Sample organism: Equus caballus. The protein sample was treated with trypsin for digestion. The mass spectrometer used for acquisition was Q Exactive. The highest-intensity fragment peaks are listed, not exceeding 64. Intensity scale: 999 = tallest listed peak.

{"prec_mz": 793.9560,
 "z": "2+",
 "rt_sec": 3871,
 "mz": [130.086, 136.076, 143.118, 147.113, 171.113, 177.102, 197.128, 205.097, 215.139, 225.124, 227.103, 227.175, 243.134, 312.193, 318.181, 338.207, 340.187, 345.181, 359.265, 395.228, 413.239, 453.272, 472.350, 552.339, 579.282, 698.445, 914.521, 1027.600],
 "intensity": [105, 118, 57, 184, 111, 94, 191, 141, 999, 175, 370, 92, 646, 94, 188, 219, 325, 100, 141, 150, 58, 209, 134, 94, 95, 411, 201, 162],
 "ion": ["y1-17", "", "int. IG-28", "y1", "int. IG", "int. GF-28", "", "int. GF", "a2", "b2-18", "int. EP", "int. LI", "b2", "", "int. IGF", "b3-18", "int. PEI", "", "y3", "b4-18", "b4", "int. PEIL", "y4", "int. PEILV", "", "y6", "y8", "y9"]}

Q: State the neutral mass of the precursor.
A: First m/z − 1.00728, then × 2: 1585.897 Da.

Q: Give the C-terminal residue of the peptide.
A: K (lysine).

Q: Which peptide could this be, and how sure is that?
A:
1. ELIGFLSEPEILVK [0.99]

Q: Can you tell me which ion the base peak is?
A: m/z 215.139: a2, the first 2 residues (EL), charge 1+, minus CO.

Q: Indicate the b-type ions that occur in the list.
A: b2 and b4.